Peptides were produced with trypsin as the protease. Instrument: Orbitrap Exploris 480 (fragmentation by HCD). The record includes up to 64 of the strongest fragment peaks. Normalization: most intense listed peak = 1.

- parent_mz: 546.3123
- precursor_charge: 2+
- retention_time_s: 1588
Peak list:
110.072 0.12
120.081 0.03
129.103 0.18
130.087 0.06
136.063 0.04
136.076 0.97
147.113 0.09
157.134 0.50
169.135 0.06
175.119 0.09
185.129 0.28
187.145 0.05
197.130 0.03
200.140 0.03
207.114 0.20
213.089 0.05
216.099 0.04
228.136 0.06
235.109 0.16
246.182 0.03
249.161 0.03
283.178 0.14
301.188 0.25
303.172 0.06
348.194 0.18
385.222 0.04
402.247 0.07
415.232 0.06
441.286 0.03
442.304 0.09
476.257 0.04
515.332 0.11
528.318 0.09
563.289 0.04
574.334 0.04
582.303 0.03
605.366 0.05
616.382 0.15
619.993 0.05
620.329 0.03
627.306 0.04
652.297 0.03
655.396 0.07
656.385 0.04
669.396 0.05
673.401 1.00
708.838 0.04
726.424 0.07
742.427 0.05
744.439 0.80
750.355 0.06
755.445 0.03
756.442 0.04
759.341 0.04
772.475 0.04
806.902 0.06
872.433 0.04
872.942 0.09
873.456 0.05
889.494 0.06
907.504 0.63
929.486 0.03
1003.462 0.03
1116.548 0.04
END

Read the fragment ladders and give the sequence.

Precursor (2+) at m/z 546.3123: neutral mass 1090.610 Da.

y series from the C-terminal end, starting value H2O + H+ (19.018):
y1 175.119: +156.101 = R
y3 402.247: +227.128 = a mass that would fit A + R, or L/I + N, or Q + V
y4 515.332: +113.085 = L/I
y5 616.382: +101.050 = T
y6 673.401: +57.019 = G
y7 744.439: +71.038 = A
y8 907.504: +163.065 = Y
How far from the last y ion to MH+? 184.11 = a mass that would fit A + L/I

Reading the b ions from the N-terminus, with a proton (1.007) as the start:
b2 185.129: +184.122 = a mass that would fit A + L/I
b3 348.194: +163.065 = Y
b? 476.257: +128.063 = a mass that would fit Q, or A + G

Together the steps give [184.122]YAGTL[227.128]R, with each open stretch written as its mass. Mass does not tell L from I, so L stands for either.

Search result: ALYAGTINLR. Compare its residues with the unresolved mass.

Gap 184.122 -> AL (184.121)
Gap 227.128 -> NL (227.127)
The whole peptide comes to 1090.613 Da, against 1090.610 measured.

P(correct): 90%
Matched peaks: 175.119 y1 | 402.247 y3 | 515.332 y4 | 616.382 y5 | 673.401 y6 | 744.439 y7 | 907.504 y8 | 185.129 b2 | 348.194 b3 | 476.257 b5 | 385.222 y3-NH3 | 655.396 y6-H2O | 726.424 y7-H2O | 889.494 y8-H2O | 157.134 a2 | 200.140 int. IN-CO | 207.114 int. YA-CO | 228.136 int. IN | 235.109 int. YA | 136.076 immonium Y
Likely also present: IKQALDPDNLLNPGK (3+, m/z 545.98): 147.113 y1 | 301.188 y3 | 415.232 y4 | 441.286 b4 | 528.318 y5 | 669.396 b6 | 755.445 y7